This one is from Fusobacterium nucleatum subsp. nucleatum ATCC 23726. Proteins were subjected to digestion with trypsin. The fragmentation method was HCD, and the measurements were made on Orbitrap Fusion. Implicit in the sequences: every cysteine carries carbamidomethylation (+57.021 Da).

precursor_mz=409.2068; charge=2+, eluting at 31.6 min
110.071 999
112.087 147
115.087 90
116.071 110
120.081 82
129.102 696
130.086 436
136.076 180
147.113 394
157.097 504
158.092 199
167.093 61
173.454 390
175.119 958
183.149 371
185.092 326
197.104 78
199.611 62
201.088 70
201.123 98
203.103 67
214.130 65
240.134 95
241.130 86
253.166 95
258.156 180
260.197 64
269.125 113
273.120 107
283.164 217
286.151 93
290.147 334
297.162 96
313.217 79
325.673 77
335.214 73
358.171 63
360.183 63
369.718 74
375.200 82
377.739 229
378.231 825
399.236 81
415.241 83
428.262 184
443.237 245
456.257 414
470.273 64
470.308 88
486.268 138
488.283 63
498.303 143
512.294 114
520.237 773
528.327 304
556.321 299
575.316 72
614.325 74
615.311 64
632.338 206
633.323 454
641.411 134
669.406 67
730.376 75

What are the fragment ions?
y1 +R = 175.119 | y2 +D = 290.147 | y4 +TE = 520.237 | y5 +I = 633.323 | y6 +P = 730.376 | b2 +SP = 185.092 | y1-NH3 = 158.092 | y2-NH3 = 273.120 | y5-H2O = 615.311 | a2 = 157.097 | Imm-R-NH3 = 112.087

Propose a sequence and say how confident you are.
SPITEDR [confident]
Probable second peptide in the scan: RELGHGSLAER/3 at m/z 408.89, with b2 = 286.151 | y3 = 375.200 | b3 = 399.236 | b4 = 456.257 | y4 = 488.283 | y5 = 575.316 | y6 = 632.338